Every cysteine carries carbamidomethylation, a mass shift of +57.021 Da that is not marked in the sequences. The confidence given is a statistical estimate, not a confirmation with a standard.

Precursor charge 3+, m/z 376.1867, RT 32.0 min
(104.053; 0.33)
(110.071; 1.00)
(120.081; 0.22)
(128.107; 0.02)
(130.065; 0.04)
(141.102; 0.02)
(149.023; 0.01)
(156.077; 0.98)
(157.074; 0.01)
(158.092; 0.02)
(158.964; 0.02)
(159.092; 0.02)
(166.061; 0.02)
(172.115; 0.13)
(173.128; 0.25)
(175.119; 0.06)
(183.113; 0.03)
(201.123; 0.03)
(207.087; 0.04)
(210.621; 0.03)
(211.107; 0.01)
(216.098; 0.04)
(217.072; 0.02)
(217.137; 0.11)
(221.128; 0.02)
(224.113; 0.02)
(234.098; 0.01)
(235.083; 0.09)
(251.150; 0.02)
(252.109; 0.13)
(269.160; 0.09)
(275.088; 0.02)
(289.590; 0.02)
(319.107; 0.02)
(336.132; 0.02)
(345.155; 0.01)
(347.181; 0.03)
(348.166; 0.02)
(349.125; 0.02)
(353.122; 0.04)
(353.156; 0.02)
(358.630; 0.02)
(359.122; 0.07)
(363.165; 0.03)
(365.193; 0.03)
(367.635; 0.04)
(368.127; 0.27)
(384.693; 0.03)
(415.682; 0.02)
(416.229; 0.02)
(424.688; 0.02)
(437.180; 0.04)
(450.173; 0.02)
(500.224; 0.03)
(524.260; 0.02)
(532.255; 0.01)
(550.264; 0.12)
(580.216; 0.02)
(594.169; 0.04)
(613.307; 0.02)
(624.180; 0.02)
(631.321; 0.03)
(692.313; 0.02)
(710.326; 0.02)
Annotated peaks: 156.08 y_1 +H | 269.16 y_2 +I | 416.23 y_3 +F | 631.32 y_5 +NT | 384.69 y_6++ +H | 251.15 y_2-H2O | 613.31 y_5-H2O | 217.14 a_2 | 216.10 int. NT | 224.11 int. NH-CO | 252.11 int. NH | 345.16 int. NTF-H2O | 353.16 int. HNT | 363.17 int. NTF | 365.19 int. LNH | 500.22 int. HNTF | 104.05 immonium M | 110.07 immonium H | 120.08 immonium F
Top hit: MLNHNTFIH, probability 98%
Modified residues: none
Formula: C50H75N15O13S
Theoretical neutral mass: 1125.5389 Da
Precursor error: -0.6 ppm
Share of listed intensity explained: 63%
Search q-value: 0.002
Precursor neutral mass: 1125.538 Da
Termini: one end was not made by the enzyme
Residues whose order the peaks leave open: M1-N3, N5-T6

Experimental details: Material from Mus musculus was analysed. Conditions of this sample: strain: CD1; material: plasma; extract: heparin-bound fraction; health: normal pancreas. The digesting enzyme was trypsin. What were the spectra measured on? Q Exactive.